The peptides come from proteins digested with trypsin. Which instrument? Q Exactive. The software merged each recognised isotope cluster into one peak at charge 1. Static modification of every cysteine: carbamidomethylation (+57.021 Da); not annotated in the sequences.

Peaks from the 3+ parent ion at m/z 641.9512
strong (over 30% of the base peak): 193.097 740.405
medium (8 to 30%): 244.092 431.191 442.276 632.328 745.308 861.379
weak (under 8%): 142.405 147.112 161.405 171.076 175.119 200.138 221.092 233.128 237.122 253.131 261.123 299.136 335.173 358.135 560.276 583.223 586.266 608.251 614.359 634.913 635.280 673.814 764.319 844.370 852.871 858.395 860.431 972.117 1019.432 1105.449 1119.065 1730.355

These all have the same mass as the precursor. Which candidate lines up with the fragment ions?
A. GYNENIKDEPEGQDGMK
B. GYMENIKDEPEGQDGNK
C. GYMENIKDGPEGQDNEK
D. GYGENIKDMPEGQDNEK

A, sequence GYNENIKDEPEGQDGMK. Matching b and y ions: 9 for A, 3 for B, 2 for C and 2 for D.

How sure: 0.99
Annotation: {"147.112": "y_1+", "193.097": "a_2+", "221.092": "b_2+", "261.123": "y_2-NH3+", "335.173": "y_3+", "358.135": "NEN internal", "431.191": "y_8++", "635.280": "y_6+", "673.814": "y_12++", "764.319": "y_7+", "861.379": "y_8+", "1105.449": "y_10+"}